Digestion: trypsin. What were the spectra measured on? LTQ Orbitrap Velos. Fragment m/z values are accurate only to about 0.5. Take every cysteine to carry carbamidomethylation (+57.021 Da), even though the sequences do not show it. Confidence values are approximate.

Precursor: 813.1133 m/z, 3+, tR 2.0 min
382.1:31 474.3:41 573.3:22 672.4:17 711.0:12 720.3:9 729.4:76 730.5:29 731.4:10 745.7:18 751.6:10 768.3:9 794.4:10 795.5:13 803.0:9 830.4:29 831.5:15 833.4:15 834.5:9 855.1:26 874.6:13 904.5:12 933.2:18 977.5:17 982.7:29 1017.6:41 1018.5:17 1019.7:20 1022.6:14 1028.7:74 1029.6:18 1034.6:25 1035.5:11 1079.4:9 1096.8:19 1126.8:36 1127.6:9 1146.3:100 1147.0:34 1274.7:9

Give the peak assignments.
474.3	y4+
573.3	y5+
672.4	y6+
729.4	y7+
830.4	y8+
977.5	y9+
1034.6	y10+
711.0	y14++
803.0	y16++
1028.7	y20++
1126.8	y22++
382.1	b4+
720.3	b7+
833.4	b8+
904.5	b9+
1017.6	b10+
1274.7	b13+
855.1	b17++
933.2	b19++
982.7	b20++
1096.8	b22++
1146.3	b23++
1019.7	y20-H2O++
795.5	b16-H2O++
874.6	b18-H2O++
730.5	y7+ isotope
831.5	y8+ isotope
834.5	b8+ isotope
1018.5	b10+ isotope
1035.5	y10+ isotope

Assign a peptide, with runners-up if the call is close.
ANPVPLQLAIGAEEGFTGVVDLVK
Chance of being right: 99%